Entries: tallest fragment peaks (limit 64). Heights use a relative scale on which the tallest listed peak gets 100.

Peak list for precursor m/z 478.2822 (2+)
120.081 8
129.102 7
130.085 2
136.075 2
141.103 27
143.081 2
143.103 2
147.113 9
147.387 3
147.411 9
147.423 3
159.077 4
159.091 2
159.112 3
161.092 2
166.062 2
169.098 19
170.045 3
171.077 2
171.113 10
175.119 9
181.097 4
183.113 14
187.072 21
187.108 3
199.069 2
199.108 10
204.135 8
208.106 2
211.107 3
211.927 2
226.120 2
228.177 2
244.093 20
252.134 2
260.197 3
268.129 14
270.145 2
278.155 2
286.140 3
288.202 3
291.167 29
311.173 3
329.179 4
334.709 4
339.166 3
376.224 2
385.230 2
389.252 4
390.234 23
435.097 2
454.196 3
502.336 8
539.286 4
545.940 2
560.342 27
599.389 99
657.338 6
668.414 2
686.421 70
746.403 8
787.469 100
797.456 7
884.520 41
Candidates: {"APTSPITLR": "near certain"}
Mods: none
Precursor mass error: +0.0 ppm
Bond coverage: 8 of 8
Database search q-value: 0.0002
Protein match: MAP/microtubule affinity-regulating kinase 3 (LOC113505160, A0A7E5WSD6)
Position in protein: 257-265
Taxon: Trichoplusia ni
Order not shown by the fragments: none
Fragment matches:
120.081 8 unassigned
129.102 7 unassigned
130.085 2 unassigned
136.075 2 unassigned
141.103 27 a2
143.081 2 unassigned
143.103 2 unassigned
147.113 9 unassigned
147.387 3 unassigned
147.411 9 unassigned
147.423 3 unassigned
159.077 4 unassigned
159.091 2 unassigned
159.112 3 unassigned
161.092 2 unassigned
166.062 2 unassigned
169.098 19 b2
170.045 3 unassigned
171.077 2 unassigned
171.113 10 PT-28 internal
175.119 9 y1
181.097 4 PT-18 internal
183.113 14 unassigned
187.072 21 unassigned
187.108 3 unassigned
199.069 2 unassigned
199.108 10 PT internal
204.135 8 unassigned
208.106 2 unassigned
211.107 3 unassigned
211.927 2 unassigned
226.120 2 unassigned
228.177 2 unassigned
244.093 20 unassigned
252.134 2 b3-18
260.197 3 unassigned
268.129 14 PTS-18 internal
270.145 2 b3
278.155 2 unassigned
286.140 3 PTS internal
288.202 3 y2
291.167 29 unassigned
311.173 3 unassigned
329.179 4 unassigned
334.709 4 y6-18^2
339.166 3 b4-18
376.224 2 unassigned
385.230 2 y7-18^2
389.252 4 y3
390.234 23 unassigned
435.097 2 unassigned
454.196 3 unassigned
502.336 8 y4
539.286 4 unassigned
545.940 2 unassigned
560.342 27 unassigned
599.389 99 y5
657.338 6 unassigned
668.414 2 y6-18
686.421 70 y6
746.403 8 unassigned
787.469 100 y7
797.456 7 unassigned
884.520 41 y8

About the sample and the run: Species in the dataset: Spodoptera frugiperda and Trichoplusia ni. Cleavage enzyme: trypsin. Fragment peaks have been charge-reduced to 1+ wherever their charge could be determined.